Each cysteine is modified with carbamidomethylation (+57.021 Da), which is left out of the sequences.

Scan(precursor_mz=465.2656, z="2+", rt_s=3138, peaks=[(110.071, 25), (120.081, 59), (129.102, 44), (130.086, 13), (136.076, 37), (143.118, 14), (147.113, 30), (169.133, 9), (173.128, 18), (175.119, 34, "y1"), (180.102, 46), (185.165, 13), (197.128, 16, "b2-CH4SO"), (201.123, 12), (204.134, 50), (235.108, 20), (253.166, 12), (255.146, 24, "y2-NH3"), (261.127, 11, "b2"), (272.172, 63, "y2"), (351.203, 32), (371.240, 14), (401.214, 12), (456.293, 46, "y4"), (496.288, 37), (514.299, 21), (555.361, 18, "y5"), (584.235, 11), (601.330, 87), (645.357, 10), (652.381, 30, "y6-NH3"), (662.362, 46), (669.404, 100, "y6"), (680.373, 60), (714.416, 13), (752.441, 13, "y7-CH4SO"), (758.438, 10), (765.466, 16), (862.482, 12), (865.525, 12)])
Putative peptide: LM[Oxidation]NVALPR
Match probability: 99%
Modifications: oxidation on M2
Elemental formula: C40H72N12O11S
Calculated monoisotopic mass: 928.5164 Da
Mass error: +0.2 ppm
Share of listed intensity explained: 31%
Cleavages seen: 5 of 7
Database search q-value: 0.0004
Observed mass: 928.517 Da
Order not fixed by the main ion series: L1-M2, A5-L6

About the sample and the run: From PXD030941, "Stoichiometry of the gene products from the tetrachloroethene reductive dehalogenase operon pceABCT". Digestion of the proteins employed trypsin. Data acquired on Orbitrap Exploris 480.